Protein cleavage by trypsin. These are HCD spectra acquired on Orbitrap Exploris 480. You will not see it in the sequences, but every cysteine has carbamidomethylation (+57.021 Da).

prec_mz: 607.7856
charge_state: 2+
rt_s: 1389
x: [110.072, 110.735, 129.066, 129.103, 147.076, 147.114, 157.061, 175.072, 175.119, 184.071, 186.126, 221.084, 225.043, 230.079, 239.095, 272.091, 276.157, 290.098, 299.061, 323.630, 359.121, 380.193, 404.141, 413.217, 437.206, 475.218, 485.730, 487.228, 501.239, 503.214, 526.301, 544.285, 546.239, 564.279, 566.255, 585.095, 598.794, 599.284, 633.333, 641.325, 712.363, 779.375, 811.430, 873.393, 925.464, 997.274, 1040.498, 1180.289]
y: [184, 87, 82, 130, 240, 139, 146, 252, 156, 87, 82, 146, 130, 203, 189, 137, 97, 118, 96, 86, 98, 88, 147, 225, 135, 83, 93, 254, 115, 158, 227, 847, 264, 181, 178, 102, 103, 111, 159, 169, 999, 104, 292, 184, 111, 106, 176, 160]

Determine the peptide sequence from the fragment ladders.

Neutral mass 1213.557 Da (precursor m/z 607.7856, 2+).

The y-ion series, read from the C-terminus, with a start of 19.018 (water plus a proton):
y1 147.114: +128.096 = K
y2 276.157: +129.043 = E
y3 413.217: +137.060 = H
y4 526.301: +113.084 = L/I
y5 641.325: +115.024 = D
y6 712.363: +71.038 = A
y7 811.430: +99.067 = V
y8 925.464: +114.034 = N
y9 1040.498: +115.034 = D
Subtract the last y ion from the whole peptide (MH+): 174.07 = a gap consistent with S + S

We read the b series from the N-terminus, starting from a proton (1.007):
b2 175.072: +174.065 = a gap consistent with S + S
b3 290.098: +115.026 = D
b4 404.141: +114.043 = N
b5 503.214: +99.073 = V

Together the steps give (174.065 Da)DNVADLHEK, with each open stretch written as its mass. L stands for leucine or isoleucine, which have the same mass.

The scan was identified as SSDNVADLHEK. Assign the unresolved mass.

- SS: calculated 174.064, observed 174.065
Peptide mass: 1213.557 Da (calculated).

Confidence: secure
Assignments: 110.07 [Imm-H]; 129.10 [y(1)-H2O]; 147.08 [a(2)]; 147.11 [y(1)]; 157.06 [b(2)-H2O]; 175.07 [b(2)]; 230.08 [DN internal]; 272.09 [b(3)-H2O]; 276.16 [y(2)]; 290.10 [b(3)]; 380.19 [LHE internal]; 404.14 [b(4)]; 413.22 [y(3)]; 475.22 [a(5)]; 503.21 [b(5)]; 526.30 [y(4)]; 564.28 [y(10)++]; 599.28 [prec-NH3++]; 641.33 [y(5)]; 712.36 [y(6)]; 811.43 [y(7)]; 925.46 [y(8)]; 1040.50 [y(9)]